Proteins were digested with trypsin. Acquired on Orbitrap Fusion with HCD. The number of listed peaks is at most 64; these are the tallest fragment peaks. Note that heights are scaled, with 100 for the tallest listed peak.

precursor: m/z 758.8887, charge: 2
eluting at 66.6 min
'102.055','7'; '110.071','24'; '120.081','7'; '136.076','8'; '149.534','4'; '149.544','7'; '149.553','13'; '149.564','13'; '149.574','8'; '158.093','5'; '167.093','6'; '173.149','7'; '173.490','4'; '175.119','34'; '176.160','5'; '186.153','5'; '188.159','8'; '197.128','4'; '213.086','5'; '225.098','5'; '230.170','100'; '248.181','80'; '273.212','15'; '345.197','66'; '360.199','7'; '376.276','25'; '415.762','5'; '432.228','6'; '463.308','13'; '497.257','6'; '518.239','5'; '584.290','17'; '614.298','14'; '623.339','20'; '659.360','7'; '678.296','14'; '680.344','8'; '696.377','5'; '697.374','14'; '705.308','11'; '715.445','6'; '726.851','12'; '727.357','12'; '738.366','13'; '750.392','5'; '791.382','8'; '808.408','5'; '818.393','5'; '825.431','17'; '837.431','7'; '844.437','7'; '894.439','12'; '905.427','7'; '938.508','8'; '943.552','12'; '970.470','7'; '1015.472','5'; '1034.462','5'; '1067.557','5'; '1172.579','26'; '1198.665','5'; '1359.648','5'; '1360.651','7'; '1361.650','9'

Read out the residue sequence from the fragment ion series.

In neutral form, the 2+ precursor at m/z 758.8887 has a mass of 1515.763 Da.

y series (read from the C-terminus; start 19.018, water plus a proton):
y1 376.276: +357.258 = K(+229.16)
y2 463.308: +87.032 = S
y3 623.339: +160.031 = C(+57.02)
y4 738.366: +115.027 = D
y5 837.431: +99.065 = V
y ion 1172.579: +335.148 = a gap that this step does not resolve
Last y -> MH+ (whole peptide): 344.19 = maybe D, after taking off the terminal +229.16

The b ladder begins at 1.007 (a proton) and is read from the N-terminus:
b1 345.197: +344.190 = maybe D, after taking off the terminal +229.16
b2 432.228: +87.031 = S
b4 680.344: +248.116 = possibly F + T (order not shown)
b6 894.439: +214.095 = possibly D + V (order not shown)
Difference between MH+ less water and the last b ion: 604.32 = a gap that this step does not resolve

Putting the steps together: [gap 344.190]S[gap 248.116]VDC[Carbamidomethyl]SK[TMT6plex]. This is not a full sequence.

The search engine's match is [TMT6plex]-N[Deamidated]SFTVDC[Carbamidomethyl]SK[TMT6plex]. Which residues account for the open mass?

344.190 = [TMT6plex]-N[Deamidated] (calculated 344.190)
248.116 = FT (calculated 248.116)
Its calculated mass is 1515.764 Da, and the precursor gives 1515.763.

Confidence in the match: confident, 99%
Matched peaks: 120.08 Imm-F, 230.17 tag ion, 345.20 b1, 376.28 y1, 432.23 b2, 463.31 y2, 623.34 y3, 680.34 b4, 738.37 y4, 837.43 y5, 894.44 b6, 1172.58 y8